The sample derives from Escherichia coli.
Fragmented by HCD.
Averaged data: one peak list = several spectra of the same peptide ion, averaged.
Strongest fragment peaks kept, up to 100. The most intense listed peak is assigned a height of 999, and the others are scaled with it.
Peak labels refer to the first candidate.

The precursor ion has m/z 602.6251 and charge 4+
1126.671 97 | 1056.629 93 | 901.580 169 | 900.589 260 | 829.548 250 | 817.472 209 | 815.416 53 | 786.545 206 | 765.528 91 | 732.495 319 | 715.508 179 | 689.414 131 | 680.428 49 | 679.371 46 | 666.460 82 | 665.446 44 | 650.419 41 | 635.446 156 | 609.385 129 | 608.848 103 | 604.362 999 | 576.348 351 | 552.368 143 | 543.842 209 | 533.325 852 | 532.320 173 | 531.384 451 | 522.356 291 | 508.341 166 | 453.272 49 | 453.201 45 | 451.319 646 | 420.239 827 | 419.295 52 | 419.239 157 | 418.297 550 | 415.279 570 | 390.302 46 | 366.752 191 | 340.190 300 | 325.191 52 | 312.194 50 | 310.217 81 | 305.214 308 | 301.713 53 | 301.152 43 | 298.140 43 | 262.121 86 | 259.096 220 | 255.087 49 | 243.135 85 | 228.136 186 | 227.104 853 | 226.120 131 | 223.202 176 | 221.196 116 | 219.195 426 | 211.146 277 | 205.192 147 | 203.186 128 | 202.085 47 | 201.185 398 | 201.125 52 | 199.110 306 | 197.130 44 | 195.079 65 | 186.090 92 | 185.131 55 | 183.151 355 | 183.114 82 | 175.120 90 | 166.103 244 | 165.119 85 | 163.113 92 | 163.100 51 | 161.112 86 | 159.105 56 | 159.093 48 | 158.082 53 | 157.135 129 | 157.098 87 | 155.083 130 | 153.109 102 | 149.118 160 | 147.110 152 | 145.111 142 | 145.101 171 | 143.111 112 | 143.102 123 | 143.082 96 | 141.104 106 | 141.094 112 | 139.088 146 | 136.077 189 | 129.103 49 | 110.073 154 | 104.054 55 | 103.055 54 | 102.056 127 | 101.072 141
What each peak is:
- y1+ +K(itraq8), 451.319
- y2+ +A, 522.356
- y3+ +L, 635.446
- y4+ +P, 732.495
- y4++, 366.752
- y5+ +P, 829.548
- y5++, 415.279
- b1+ +(itraq8)-I, 418.297
- b2+ +L, 531.384
- b4+ +AL, 715.508
- b5+ +A, 786.545
- b6+ +N, 900.589
- b8+ +PE, 1126.671
- a1+, 390.302
- internal-PEI, 340.190
- internal-PEPE, 453.201
- internal-PEIL, 453.272
- internal-PEPEIL, 679.371
- imm(E), 102.056
- cleaved tag, 305.214
- b1+ isotope, 419.295
- b6+ isotope, 901.580
Proposed sequence: (itraq8)-ILALANPEPEILPPLAK(itraq8), 99%
Theoretical neutral mass: 2406.4711 Da; From protein: NADP-dependent malic enzyme (maeB, P76558); Position in protein: 283-299; Organism: Escherichia coli; Residues whose order the peaks leave open: A3-L4, P7-E8, P9-L12